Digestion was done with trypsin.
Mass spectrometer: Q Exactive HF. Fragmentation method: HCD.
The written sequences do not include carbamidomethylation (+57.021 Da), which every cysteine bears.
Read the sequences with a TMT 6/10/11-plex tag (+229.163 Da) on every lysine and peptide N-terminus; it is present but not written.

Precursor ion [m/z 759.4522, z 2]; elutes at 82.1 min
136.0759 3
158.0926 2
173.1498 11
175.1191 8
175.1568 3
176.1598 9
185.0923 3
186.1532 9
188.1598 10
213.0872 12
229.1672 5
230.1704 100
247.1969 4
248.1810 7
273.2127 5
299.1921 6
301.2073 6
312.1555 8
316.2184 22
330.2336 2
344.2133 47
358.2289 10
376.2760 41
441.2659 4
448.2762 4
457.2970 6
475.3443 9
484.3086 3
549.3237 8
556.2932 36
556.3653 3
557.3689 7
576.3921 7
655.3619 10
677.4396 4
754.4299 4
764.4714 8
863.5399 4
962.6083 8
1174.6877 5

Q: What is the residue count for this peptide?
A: A total of 10 residues.

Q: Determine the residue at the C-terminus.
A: Lysine (K).

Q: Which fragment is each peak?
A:
mz,ion
376.2760,y1
475.3443,y2
576.3921,y3
677.4396,y4
764.4714,y5
863.5399,y6
962.6083,y7
1174.6877,y9
344.2133,b1
441.2659,b2
556.2932,b3
655.3619,b4
754.4299,b5
316.2184,a1
185.0923,PD-CO internal
213.0872,PD internal
312.1555,PDV internal
230.1704,tag ion

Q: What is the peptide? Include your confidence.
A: NPDVVSTTVK (99%)

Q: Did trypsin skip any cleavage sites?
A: Zero.